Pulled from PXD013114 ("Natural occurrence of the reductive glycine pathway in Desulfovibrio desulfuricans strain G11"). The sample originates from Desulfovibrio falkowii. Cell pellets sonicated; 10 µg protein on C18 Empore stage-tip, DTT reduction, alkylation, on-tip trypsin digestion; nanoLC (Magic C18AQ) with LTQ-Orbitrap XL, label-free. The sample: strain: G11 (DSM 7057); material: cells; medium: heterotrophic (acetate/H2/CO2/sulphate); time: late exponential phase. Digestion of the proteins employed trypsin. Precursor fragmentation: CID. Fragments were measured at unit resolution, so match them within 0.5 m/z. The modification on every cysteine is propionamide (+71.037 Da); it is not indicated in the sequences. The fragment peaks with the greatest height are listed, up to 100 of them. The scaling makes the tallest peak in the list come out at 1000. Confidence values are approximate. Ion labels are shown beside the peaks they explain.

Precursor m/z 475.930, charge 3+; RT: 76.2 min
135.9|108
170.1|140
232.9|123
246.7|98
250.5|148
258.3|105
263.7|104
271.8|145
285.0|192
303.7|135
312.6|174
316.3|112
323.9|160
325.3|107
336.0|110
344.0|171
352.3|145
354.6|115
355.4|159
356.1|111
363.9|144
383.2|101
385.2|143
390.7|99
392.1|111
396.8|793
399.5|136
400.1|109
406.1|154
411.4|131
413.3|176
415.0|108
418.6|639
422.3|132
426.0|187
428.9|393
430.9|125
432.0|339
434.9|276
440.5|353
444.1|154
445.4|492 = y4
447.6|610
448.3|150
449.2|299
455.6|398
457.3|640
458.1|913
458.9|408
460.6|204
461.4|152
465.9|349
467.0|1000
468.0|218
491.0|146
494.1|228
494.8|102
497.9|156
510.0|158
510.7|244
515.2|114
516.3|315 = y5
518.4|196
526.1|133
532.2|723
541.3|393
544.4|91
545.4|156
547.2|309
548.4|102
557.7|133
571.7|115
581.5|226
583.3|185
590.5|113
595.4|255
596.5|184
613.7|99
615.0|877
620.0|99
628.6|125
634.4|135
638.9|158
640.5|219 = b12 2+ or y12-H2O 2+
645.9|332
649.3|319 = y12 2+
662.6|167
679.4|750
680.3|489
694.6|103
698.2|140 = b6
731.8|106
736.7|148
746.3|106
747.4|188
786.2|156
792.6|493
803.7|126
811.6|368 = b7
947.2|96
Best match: KPMDPEIVAANLK
Confidence in the match: probable, 95%
Other contenders: -
Calculated mass: 1424.7697 Da
Bond coverage: 5 of 12